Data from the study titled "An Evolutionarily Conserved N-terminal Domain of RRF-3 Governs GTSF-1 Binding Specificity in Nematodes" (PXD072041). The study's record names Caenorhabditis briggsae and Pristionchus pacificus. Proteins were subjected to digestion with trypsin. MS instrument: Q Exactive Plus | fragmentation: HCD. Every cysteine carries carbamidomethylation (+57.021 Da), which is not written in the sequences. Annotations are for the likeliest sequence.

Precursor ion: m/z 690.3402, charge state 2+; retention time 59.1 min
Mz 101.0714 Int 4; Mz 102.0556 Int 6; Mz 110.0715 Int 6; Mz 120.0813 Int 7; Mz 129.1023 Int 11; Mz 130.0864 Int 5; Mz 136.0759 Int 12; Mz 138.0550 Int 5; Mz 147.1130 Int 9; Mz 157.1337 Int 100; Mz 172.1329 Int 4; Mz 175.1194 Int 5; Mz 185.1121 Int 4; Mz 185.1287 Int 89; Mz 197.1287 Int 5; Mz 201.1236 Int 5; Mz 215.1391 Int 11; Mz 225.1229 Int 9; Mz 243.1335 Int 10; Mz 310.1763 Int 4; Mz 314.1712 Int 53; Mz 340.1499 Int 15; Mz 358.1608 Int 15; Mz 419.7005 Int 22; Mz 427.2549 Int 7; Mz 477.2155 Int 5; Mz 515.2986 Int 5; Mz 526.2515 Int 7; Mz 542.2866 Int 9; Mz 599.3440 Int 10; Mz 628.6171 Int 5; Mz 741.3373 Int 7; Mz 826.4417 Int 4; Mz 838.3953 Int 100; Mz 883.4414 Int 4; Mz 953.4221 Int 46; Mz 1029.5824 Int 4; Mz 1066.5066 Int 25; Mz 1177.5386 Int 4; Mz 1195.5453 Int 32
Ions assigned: 147.1130 (y1), 310.1763 (y2), 526.2515 (y4), 741.3373 (y6), 838.3953 (y7), 419.7005 (y7++), 953.4221 (y8), 477.2155 (y8++), 1066.5066 (y9), 1195.5453 (y10), 185.1287 (b2), 314.1712 (b3), 427.2549 (b4), 542.2866 (b5), 129.1023 (y1-H2O), 130.0864 (y1-NH3), 1177.5386 (y10-H2O), 157.1337 (a2), 215.1391 (int(IE-CO)), 225.1229 (int(IE-H2O)), 243.1335 (int(IE)), 340.1499 (int(ELD-H2O)), 358.1608 (int(ELD)), 101.0714 (immonium Q), 102.0556 (immonium E), 136.0759 (immonium Y)
Matches:
  AIELDPSQESYK | very high, 99%
Molecular formula: C60H94N14O23; Monoisotopic mass: 1378.6616 Da; Matched intensity: 90%; Protein: Ubiquitin-conjugating enzyme E2 J2 (WBGene00117732, A0A2A6B5W3); Location: 1263-1274; Taxon: Pristionchus pacificus